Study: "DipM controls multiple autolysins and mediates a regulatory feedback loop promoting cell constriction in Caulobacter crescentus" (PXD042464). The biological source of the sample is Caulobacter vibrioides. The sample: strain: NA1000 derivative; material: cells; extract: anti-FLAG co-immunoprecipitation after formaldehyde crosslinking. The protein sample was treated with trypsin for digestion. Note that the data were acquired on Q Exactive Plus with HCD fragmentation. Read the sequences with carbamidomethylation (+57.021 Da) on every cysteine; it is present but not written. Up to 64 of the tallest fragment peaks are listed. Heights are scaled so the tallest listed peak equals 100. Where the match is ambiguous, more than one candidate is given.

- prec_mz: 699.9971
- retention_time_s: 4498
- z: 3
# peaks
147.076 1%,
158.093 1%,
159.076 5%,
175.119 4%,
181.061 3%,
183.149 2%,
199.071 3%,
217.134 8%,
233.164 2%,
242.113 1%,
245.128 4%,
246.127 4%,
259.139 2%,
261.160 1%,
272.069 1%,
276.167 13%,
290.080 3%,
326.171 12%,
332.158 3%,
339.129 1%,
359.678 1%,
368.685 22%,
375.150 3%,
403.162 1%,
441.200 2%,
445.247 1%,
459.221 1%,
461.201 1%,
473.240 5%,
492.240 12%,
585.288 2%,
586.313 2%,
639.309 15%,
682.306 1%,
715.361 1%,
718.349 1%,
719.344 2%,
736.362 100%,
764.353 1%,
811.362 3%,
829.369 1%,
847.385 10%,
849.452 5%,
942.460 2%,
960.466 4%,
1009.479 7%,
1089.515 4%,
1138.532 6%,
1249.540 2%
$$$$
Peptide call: ASTDPLDFIECIPFSETR, 0.99
Modified residues: only the fixed ones
Chemical formula: C92H140N22O32S
Calculated mass: 2096.9725 Da
Precursor mass error: -1.4 ppm
Cleavages seen: 12 of 17
From protein: Soluble lytic murein transglycosylase SdpA (sdpA, A0A0H3C7P1)
Position in protein: 631-648
Measured neutral mass: 2096.969 Da
Peptide ends: one end was not made by the enzyme
Assignments: 158.093 [y1-NH3]; 159.076 [b2]; 175.119 [y1]; 217.134 [internal PF-CO]; 233.164 [internal FI-CO]; 242.113 [b3-H2O]; 245.128 [internal PF]; 259.139 [y2-NH3]; 261.160 [internal FI]; 272.069 [internal EC-H2O]; 276.167 [y2]; 290.080 [internal EC]; 326.171 [internal DPL]; 332.158 [internal PFS]; 359.678 [y6-H2O++]; 368.685 [y6++]; 375.150 [b4]; 403.162 [internal IEC]; 441.200 [internal DPLD]; 445.247 [internal IPFS]; 461.201 [internal PFSE]; 473.240 [internal PLDF]; 492.240 [y4]; 585.288 [b6]; 639.309 [y5]; 682.306 [b7-H2O]; 718.349 [y6-H2O]; 719.344 [y6-NH3]; 736.362 [y6]; 829.369 [b8-H2O]; 847.385 [b8]; 849.452 [y7]; 942.460 [b9-H2O]; 960.466 [b9]; 1009.479 [y8]; 1089.515 [b10]; 1249.540 [b11]